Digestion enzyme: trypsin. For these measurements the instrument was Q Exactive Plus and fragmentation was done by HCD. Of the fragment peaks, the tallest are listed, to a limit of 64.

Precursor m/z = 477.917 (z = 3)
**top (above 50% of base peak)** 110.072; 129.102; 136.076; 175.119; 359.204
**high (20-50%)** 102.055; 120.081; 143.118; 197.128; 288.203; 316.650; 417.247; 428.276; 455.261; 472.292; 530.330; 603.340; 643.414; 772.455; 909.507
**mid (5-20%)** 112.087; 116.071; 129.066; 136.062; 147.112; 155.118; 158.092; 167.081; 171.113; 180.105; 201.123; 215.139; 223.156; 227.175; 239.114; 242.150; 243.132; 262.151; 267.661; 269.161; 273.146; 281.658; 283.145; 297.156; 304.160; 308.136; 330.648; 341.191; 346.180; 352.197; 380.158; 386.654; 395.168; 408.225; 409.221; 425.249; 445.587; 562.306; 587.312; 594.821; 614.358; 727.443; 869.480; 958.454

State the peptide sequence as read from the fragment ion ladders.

The precursor ion (m/z 477.917, charge 3+) has a neutral mass of 1430.729 Da.

y series (read from the C-terminus; start 19.018, water plus a proton):
y1 175.119: +156.101 = R
y2 304.160: +129.041 = E
y3 417.247: +113.087 = L/I
y4 530.330: +113.083 = L/I
y5 643.414: +113.084 = L/I
y6 772.455: +129.041 = E
y7 909.507: +137.052 = H
Whole peptide (MH+) minus the last y ion: 522.23 = a gap, not read here

These steps get as far as [gap 522.23]HELLLER, leaving the gaps open. Read L as L or I.

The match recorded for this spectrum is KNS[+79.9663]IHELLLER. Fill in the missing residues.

522.23: KNS[+79.9663]I, 522.220 by calculation
Calculated mass 1430.728 Da; observed 1430.729 Da.

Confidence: 0.99
Matched peaks: 102.055 imm. E | 110.072 imm. H | 112.087 imm. R-NH3 | 158.092 y1-NH3 | 175.119 y1 | 281.658 b5-H3PO4 2+ | 304.160 y2 | 330.648 b5 2+ | 346.180 b6-H3PO4 2+ | 386.654 b6-NH3 2+ | 395.168 b6 2+ | 417.247 y3 | 425.249 b4-H3PO4 | 455.261 y7 2+ | 530.330 y4 | 562.306 b5-H3PO4 | 603.340 y10-H3PO4 2+ | 643.414 y5 | 772.455 y6 | 909.507 y7